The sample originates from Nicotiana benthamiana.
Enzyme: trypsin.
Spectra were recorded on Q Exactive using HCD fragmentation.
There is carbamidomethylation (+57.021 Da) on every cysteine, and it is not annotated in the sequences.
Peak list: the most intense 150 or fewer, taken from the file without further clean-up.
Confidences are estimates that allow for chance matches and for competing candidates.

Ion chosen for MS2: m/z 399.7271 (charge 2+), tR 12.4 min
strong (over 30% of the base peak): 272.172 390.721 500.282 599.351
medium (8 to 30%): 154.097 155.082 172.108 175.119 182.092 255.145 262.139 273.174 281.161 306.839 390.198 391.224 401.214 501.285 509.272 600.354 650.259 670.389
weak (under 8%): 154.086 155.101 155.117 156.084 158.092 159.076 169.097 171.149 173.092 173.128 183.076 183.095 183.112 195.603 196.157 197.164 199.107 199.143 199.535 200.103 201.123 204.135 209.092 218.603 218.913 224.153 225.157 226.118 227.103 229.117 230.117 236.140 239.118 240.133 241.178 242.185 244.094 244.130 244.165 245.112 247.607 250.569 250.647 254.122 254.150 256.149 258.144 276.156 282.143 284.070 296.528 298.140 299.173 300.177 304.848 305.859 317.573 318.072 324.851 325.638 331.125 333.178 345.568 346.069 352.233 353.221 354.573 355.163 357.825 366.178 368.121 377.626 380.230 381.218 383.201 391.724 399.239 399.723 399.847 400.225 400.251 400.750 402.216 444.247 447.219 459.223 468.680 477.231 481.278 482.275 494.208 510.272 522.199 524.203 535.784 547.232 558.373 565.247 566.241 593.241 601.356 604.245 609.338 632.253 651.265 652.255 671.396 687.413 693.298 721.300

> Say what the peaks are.
158.092: y1-NH3
171.149: int(VV-CO)
172.108: a2
175.119: y1
182.092: b2-H2O
183.076: b2-NH3
183.095: b2-H2O M+1
199.107: int(EP-CO)
199.143: int(VV)
200.103: b2
201.123: int(VE-CO)
209.092: int(EP-H2O)
227.103: int(EP)
229.117: int(VE)
250.647: y4++
255.145: y2-NH3
256.149: y2-NH3 M+1
272.172: y2
273.174: y2 M+1
281.161: b3-H2O
282.143: b3-NH3
299.173: b3
380.230: b4-H2O
381.218: b4-NH3
383.201: y3-H2O
390.721: precursor-H2O++
391.224: precursor-H2O++ M+1
391.724: precursor-H2O++ M+2
482.275: y4-H2O
500.282: y4
501.285: y4 M+1
509.272: b5-H2O
510.272: b5-H2O M+1
599.351: y5
600.354: y5 M+1
601.356: y5 M+2
670.389: y6
671.396: y6 M+1

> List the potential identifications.
QAVVEPR
Estimated probability: 98%